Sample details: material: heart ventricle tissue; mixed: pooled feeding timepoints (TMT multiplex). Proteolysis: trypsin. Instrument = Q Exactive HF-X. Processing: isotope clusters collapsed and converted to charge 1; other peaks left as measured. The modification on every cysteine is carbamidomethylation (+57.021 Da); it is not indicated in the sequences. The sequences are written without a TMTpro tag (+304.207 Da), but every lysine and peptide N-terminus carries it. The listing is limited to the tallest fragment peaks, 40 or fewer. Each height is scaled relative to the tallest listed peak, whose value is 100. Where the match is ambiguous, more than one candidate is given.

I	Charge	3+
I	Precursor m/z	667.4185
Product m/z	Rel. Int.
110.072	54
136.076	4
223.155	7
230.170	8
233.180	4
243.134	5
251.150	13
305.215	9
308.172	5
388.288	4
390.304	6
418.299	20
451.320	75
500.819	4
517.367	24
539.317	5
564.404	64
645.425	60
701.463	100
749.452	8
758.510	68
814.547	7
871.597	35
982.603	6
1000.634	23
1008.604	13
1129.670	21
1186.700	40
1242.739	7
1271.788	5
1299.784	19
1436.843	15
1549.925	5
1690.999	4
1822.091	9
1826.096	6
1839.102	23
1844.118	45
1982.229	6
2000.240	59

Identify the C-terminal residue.
Lysine, symbol K.

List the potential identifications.
LVQLLEEGIHLK
Match confidence: very strong, 99%

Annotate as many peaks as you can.
110.072 immonium H | 223.155 IH-CO internal | 243.134 LE internal | 251.150 IH internal | 305.215 cleaved tag | 308.172 GIH internal | 390.304 a1 | 418.299 b1 | 451.320 y1 | 517.367 b2 | 564.404 y2 | 645.425 b3 | 701.463 y3 | 758.510 b4 | 814.547 y4 | 871.597 b5 | 982.603 y6-H2O | 1000.634 b6 | 1129.670 b7 | 1186.700 b8 | 1242.739 y8 | 1271.788 a9 | 1299.784 b9 | 1436.843 b10 | 1549.925 b11 | 2000.240 prec

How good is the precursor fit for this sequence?
From the calculated m/z, 667.4182, an error of +0.5 ppm follows.

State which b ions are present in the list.
b1, b2, b3, b4, b5, b6, b7, b8, b9, b10 and b11.